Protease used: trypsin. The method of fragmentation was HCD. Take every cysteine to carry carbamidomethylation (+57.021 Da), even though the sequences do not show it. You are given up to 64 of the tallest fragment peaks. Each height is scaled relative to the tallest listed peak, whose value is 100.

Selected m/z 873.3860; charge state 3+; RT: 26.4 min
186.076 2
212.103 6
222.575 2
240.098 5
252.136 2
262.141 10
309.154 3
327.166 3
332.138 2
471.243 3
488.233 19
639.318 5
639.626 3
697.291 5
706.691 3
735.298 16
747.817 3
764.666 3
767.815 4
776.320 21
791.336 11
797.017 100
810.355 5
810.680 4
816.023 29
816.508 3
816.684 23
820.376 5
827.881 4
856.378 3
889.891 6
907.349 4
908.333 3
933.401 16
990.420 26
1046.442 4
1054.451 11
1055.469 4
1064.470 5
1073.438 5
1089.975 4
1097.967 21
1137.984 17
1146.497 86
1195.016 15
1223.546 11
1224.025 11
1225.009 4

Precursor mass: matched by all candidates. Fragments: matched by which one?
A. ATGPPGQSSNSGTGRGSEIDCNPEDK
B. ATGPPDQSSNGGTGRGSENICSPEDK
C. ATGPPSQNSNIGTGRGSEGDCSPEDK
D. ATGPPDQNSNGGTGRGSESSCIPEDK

Candidate C.

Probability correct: 99%
Fragment ions:
262.141: y2
488.233: y4
735.298: y6
907.349: y8
697.291: y13++
747.817: y14++
776.320: y15++
889.891: y17++
933.401: y18++
990.420: y19++
1054.451: y20++
1097.967: y21++
1146.497: y22++
1195.016: y23++
797.017: y23+++
1223.546: y24++
816.023: y24+++
327.166: b4
639.318: b7
767.815: y15-NH3++
1137.984: y22-NH3++
212.103: b3-H2O
309.154: b4-H2O
252.136: int(GPP)